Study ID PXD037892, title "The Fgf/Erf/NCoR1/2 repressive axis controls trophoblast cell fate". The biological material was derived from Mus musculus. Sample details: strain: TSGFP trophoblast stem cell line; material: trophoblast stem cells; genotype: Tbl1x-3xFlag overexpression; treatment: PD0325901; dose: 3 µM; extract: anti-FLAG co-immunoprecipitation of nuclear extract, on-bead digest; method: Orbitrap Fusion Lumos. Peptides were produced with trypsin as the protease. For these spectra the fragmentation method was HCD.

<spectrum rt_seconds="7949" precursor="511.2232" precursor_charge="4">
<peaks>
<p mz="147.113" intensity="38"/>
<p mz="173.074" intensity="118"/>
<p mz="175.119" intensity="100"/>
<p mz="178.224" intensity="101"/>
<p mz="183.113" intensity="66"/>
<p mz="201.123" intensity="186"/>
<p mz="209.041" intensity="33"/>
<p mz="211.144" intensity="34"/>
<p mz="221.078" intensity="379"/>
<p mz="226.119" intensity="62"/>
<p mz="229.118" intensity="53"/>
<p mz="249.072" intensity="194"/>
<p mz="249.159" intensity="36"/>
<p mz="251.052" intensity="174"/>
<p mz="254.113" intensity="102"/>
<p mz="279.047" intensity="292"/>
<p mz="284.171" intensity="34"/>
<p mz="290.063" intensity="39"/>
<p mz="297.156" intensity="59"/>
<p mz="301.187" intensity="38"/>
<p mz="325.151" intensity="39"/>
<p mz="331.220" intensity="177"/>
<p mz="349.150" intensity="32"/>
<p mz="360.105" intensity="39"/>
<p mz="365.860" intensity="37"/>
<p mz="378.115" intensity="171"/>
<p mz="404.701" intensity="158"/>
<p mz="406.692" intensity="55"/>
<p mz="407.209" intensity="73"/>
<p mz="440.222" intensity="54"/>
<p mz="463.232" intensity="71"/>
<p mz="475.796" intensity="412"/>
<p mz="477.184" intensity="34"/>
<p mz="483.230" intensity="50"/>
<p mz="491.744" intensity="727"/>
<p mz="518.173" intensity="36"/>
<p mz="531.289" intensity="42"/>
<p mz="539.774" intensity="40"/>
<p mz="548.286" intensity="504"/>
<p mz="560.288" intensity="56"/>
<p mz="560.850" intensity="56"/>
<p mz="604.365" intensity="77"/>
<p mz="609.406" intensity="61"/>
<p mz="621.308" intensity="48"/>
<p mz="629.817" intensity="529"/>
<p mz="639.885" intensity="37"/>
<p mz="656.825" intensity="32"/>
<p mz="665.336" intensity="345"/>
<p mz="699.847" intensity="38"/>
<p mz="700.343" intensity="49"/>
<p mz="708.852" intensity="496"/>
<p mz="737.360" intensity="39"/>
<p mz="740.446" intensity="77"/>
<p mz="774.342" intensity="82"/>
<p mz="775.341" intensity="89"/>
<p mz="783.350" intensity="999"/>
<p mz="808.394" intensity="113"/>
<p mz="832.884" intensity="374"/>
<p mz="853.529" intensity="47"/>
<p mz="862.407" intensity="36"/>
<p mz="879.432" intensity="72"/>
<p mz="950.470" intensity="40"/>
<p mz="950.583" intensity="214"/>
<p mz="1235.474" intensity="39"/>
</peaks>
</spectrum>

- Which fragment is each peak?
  {"175.119": "y1", "331.220": "y2", "560.288": "y4", "406.692": "y6++", "463.232": "y7++", "491.744": "y8++", "548.286": "y9++", "365.860": "y9+++", "629.817": "y10++", "665.336": "y11++", "708.852": "y12++", "783.350": "y13++", "832.884": "y14++", "249.072": "b2", "378.115": "b3", "477.184": "b4", "483.230": "y8-NH3++", "539.774": "y9-NH3++", "621.308": "y10-NH3++", "656.825": "y11-NH3++", "699.847": "y12-H2O++", "700.343": "y12-NH3++", "774.342": "y13-H2O++", "360.105": "b3-H2O", "221.078": "a2", "201.123": "int. EV-CO", "229.118": "int. EV", "251.052": "int. C(+45.99)E-CO", "279.047": "int. C(+45.99)E"}

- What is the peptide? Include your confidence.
  * VC(+45.99)EVC(+45.99)SAYLGLHDNDRR (99%)